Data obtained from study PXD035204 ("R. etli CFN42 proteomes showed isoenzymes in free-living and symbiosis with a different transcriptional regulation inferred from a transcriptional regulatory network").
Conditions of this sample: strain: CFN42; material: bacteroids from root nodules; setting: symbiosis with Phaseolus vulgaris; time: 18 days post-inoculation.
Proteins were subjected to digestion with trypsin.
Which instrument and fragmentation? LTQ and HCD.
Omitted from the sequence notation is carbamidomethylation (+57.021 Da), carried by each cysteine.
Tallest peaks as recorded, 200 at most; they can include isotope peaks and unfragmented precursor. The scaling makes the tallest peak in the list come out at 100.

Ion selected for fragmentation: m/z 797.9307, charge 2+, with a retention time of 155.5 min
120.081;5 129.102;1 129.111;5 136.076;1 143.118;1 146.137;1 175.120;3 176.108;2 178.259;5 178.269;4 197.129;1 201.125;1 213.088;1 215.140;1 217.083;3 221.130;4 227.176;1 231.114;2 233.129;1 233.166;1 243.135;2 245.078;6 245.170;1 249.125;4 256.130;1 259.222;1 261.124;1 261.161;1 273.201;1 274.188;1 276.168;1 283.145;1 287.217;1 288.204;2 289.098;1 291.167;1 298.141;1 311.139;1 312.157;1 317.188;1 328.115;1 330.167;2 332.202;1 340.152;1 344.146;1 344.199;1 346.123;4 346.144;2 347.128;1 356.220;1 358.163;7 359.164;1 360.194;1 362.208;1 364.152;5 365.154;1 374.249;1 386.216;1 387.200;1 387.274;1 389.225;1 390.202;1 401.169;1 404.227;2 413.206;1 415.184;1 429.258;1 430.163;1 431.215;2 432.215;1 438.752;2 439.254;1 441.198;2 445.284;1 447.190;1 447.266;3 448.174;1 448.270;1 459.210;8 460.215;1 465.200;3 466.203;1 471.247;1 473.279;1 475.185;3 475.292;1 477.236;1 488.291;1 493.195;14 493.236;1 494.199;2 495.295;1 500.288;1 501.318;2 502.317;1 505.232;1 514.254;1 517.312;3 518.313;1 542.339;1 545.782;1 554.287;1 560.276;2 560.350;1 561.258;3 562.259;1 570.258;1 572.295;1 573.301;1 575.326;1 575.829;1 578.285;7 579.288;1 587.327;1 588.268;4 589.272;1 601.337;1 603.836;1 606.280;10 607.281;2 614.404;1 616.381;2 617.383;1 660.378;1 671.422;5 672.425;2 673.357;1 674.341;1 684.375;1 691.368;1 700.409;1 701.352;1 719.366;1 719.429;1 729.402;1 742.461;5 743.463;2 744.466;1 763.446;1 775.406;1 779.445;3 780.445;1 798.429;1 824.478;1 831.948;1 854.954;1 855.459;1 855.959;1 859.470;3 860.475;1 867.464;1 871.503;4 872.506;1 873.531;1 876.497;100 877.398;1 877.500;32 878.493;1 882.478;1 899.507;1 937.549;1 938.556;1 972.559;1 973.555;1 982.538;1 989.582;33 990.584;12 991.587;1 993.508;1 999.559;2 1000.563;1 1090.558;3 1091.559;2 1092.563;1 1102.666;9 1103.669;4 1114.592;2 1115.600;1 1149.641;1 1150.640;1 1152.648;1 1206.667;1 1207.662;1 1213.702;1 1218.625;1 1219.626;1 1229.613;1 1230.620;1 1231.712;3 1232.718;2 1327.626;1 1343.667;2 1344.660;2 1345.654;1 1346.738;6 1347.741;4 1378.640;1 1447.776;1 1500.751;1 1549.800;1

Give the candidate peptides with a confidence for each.
FTDEIIPYVIQTR
Certainty: 99%
Runners-up: none

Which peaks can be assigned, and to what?
F immonium at 120.081; Y immonium at 136.076; y1 at 175.120; internal EI-CO at 215.140; internal TD at 217.083; a2 at 221.130; internal II at 227.176; b2-H2O at 231.114; internal PY-CO at 233.129; internal EI at 243.135; internal DE at 245.078; b2 at 249.125; internal PY at 261.124; y2 at 276.168; internal DEI-H2O at 340.152; b3-H2O at 346.144; internal EII at 356.220; internal DEI at 358.163; internal DEI 13C at 359.164; internal PYV at 360.194; b3 at 364.152; b3 13C at 365.154; y3-H2O at 386.216; y3-NH3 at 387.200; y3 at 404.227; y7++ at 438.752; y7++ 13C at 439.254; internal TDEI at 459.210; internal TDEI 13C at 460.215; a4 at 465.200; a4 13C at 466.203; internal DEII at 471.247; internal IPYV at 473.279; b4-H2O at 475.185; b4 at 493.195; b4 13C at 494.199; y8++ at 495.295; y4-NH3 at 500.288; y4 at 517.312; y4 13C at 518.313; a5 at 578.285; a5 13C at 579.288; b5-H2O at 588.268; b5-H2O 13C at 589.272; internal PYVIQ at 601.337; b5 at 606.280; b5 13C at 607.281; y5 at 616.381; y5 13C at 617.383; a6 at 691.368; b6-H2O at 701.352; b6 at 719.366; y6 at 779.445; y6 13C at 780.445; y7-NH3 at 859.470; y7-NH3 13C at 860.475; y7 at 876.497; y7 13C at 877.500; y8-NH3 at 972.559; y8-NH3 13C at 973.555; y8 at 989.582; y8 13C at 990.584; y8 13C2 at 991.587; y9 at 1102.666; y9 13C at 1103.669; y10-H2O at 1213.702; y10 at 1231.712; y10 13C at 1232.718; y11 at 1346.738; y11 13C at 1347.741; y12 at 1447.776

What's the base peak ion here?
The ion at m/z 876.497 is y7, corresponding to the last 7 residues (PYVIQTR), charge 1+.

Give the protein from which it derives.
Beta-ketothiolase (phbAch, Q2K324), residues 196 to 208.

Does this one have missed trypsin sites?
No missed sites.

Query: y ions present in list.
y1, y2, y3, y4, y5, y6, y7, y8, y9, y10, y11 and y12.